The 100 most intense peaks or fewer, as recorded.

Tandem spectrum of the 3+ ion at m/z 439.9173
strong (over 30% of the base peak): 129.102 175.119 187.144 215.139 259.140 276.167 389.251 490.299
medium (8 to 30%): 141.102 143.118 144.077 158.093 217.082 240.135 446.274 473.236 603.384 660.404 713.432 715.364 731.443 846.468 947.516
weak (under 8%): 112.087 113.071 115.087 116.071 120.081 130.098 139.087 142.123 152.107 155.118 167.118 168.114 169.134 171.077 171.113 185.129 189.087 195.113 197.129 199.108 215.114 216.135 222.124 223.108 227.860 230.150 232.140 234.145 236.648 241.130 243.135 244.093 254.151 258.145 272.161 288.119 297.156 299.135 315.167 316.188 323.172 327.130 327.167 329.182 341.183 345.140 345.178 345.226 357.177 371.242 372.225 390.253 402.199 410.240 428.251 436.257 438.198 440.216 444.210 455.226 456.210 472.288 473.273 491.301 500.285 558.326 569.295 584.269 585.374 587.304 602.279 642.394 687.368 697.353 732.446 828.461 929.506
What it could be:
  ESVIQTVATLTR (firm, 98%)
Mods: none; Monoisotopic mass: 1316.7300 Da; Organism: Drosophila melanogaster; Observed mass: 1316.730 Da; Stretches of unproven order: E1-S2, V3-T6, V7-A8
Fragment annotation:
immonium R-NH3	112.087
internal VA-CO	143.118
y1-NH3	158.093
internal VA	171.113
y1	175.119
internal TL-CO	187.144
a2	189.087
internal TL-H2O	197.129
internal TL	215.139
b2	217.082
y4-H2O++	236.648
internal TVA-H2O	254.151
y2-NH3	259.140
internal TVA	272.161
y2	276.167
internal TLT	316.188
internal QTV	329.182
y3-H2O	371.242
y3-NH3	372.225
y3	389.251
y3 isotope	390.253
internal SVIQ	428.251
y8-H2O++	436.257
y4-H2O	472.288
y4-NH3	473.273
y4	490.299
y4 isotope	491.301
y6-H2O	642.394
y6	660.404

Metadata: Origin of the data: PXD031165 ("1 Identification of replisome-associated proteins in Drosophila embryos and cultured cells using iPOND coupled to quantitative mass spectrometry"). The analysed material came from Drosophila melanogaster. Sample conditions: extract: iPOND streptavidin pull-down of EdU-labelled nascent chromatin; multiplexed conditions: EdU pulse and thymidine chase replicates. Cleavage enzyme: trypsin. Fragmentation: HCD.